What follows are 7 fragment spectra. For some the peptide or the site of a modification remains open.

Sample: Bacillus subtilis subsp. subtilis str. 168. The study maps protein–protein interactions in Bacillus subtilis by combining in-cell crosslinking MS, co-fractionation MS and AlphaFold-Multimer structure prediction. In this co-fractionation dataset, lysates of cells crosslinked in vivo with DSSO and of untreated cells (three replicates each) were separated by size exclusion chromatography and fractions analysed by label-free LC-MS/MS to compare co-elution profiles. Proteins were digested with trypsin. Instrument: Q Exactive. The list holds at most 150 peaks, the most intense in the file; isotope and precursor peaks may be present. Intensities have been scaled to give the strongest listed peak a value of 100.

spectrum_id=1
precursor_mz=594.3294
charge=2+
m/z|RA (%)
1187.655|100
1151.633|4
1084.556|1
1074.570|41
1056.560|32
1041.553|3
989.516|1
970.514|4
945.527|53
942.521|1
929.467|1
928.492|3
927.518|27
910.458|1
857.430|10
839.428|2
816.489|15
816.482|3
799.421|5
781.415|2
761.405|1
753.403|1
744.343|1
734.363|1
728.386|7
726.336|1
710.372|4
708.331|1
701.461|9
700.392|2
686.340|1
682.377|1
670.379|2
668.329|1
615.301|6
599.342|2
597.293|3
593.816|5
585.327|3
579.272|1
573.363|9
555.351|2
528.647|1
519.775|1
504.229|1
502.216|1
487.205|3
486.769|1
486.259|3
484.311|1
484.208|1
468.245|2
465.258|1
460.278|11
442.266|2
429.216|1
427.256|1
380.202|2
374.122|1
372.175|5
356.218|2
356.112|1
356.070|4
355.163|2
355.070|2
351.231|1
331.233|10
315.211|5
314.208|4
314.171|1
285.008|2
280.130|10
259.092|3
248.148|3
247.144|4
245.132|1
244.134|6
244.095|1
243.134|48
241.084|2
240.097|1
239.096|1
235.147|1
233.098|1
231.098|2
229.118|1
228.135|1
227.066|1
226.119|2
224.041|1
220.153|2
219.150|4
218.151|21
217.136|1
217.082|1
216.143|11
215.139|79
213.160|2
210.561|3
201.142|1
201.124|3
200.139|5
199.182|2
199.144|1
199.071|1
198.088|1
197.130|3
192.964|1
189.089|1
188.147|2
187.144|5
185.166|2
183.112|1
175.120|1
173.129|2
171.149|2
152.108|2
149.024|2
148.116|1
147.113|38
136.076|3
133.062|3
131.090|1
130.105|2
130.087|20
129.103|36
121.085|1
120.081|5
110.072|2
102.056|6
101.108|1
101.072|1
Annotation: no assignments
Suggested sequence: not identified

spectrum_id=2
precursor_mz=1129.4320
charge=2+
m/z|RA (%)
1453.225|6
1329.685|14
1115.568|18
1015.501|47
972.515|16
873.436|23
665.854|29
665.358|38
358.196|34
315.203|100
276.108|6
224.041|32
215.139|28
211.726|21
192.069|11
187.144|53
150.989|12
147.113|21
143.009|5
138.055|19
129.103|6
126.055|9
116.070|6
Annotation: no assignments
Suggested sequence: unidentified

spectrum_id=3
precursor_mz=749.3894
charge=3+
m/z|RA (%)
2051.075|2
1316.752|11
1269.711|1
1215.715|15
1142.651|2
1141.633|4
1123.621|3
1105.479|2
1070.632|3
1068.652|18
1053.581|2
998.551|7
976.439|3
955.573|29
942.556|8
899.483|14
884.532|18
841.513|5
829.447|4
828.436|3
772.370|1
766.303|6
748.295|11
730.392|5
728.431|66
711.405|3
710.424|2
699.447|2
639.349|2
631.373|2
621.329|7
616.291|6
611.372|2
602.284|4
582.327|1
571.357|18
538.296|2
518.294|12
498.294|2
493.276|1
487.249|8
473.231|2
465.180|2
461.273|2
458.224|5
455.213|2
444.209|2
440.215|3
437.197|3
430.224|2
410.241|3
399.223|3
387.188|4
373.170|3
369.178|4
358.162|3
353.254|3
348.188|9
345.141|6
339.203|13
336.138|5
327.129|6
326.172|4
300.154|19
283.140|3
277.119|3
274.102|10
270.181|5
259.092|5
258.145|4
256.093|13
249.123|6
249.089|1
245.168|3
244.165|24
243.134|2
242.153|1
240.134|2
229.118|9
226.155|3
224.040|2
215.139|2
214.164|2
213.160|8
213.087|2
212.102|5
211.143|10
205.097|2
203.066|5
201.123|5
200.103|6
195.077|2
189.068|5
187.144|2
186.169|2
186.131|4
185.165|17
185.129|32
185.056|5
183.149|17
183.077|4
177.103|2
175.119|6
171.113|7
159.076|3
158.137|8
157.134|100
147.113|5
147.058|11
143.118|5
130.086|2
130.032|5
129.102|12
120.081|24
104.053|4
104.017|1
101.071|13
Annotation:
147.113 → y1 +K
348.188 → y3 +SN
461.273 → y4 +L
518.294 → y5 +G
631.373 → y6 +L
728.431 → y7 +P
841.513 → y8 +I
942.556 → y9 +T
1070.632 → y10 +Q
1269.711 → y12 +QA
189.068 → b2 +MG
336.138 → b3 +F
465.180 → b4 +E
766.303 → b7 +EAT
976.439 → b9 +PI
129.102 → y1-18
130.086 → y1-17
710.424 → y7-18
711.405 → y7-17
1053.581 → y10-17
240.134 → internal GLS-18
258.145 → internal GLS
339.203 → internal PIQ
410.241 → internal PIQA
538.296 → internal PIQAQ
582.327 → internal PLGLSN
639.349 → internal PIQAQT
101.071 → Q immonium
104.053 → M immonium
120.081 → F immonium
Suggested sequence: MGFEEATPIQAQTIPLGLSNK at M+1, probability 0.90
PTMs: none
Cleavages seen: 14 of 20

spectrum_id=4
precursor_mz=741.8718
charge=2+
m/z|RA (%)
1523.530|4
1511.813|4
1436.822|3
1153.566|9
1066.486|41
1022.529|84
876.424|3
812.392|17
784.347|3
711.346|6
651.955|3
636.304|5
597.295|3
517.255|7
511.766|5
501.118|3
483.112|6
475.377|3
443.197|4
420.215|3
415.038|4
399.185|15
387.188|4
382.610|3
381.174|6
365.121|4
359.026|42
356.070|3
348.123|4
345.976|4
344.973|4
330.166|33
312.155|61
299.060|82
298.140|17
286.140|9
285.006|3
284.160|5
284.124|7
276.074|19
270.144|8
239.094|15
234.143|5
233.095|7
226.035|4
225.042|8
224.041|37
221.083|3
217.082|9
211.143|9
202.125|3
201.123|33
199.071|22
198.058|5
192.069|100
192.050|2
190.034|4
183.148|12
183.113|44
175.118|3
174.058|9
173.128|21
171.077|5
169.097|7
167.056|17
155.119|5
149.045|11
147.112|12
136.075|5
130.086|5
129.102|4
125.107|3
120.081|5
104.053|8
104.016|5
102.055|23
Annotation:
147.112 → y1 +K
597.295 → y5
711.346 → y6 +N
812.392 → y7 +T
1022.529 → y9 +PL
511.766 → y9^2
1153.566 → y10 +M
201.123 → b2 +LS
330.166 → b3 +E
129.102 → y1-18
130.086 → y1-17
183.113 → b2-18
312.155 → b3-18
443.197 → b4-18
173.128 → a2
348.123 → internal SEM
102.055 → E immonium
104.053 → M immonium
136.075 → Y immonium
202.125 → b2 iso1
Suggested sequence: LSEMPLTNGMYVK, probability 0.95
PTMs: none
Cleavages seen: 7 of 12

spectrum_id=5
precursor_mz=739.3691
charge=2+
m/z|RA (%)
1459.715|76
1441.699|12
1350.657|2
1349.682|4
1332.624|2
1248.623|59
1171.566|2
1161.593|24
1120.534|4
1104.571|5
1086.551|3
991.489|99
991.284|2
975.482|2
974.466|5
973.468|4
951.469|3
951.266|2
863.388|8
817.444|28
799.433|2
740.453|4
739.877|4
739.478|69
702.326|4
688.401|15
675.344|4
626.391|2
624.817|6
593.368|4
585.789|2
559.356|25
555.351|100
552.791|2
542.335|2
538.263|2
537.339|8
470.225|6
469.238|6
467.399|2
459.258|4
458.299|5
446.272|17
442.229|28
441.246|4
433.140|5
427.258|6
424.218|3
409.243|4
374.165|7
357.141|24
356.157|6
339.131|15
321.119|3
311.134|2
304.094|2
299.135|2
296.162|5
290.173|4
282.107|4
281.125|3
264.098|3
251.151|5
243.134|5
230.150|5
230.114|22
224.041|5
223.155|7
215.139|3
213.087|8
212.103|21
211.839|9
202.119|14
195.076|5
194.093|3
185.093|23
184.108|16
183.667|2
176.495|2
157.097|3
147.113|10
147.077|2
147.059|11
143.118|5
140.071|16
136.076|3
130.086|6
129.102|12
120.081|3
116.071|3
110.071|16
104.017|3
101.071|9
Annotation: no assignments
Suggested sequence: unidentified

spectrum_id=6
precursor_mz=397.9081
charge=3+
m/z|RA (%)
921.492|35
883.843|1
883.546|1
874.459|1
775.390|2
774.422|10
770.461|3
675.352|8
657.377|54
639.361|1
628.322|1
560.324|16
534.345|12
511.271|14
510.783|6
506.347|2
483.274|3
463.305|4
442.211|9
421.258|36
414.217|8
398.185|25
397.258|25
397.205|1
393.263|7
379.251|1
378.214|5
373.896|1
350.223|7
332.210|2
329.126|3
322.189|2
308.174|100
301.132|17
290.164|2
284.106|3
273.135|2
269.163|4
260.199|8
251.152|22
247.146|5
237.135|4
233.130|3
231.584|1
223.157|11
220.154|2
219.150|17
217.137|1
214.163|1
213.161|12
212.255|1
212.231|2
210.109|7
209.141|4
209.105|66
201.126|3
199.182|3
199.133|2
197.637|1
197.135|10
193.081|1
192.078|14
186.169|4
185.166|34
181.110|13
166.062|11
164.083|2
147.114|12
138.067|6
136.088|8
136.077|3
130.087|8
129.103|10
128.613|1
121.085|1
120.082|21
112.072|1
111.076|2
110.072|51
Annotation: no assignments
Suggested sequence: no reliable match

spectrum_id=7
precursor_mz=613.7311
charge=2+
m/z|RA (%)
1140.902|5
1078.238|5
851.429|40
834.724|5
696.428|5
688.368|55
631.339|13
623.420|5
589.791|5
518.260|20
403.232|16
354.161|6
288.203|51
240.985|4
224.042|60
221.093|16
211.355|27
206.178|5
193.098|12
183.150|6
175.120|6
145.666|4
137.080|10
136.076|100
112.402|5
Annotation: no assignments
Suggested sequence: no reliable match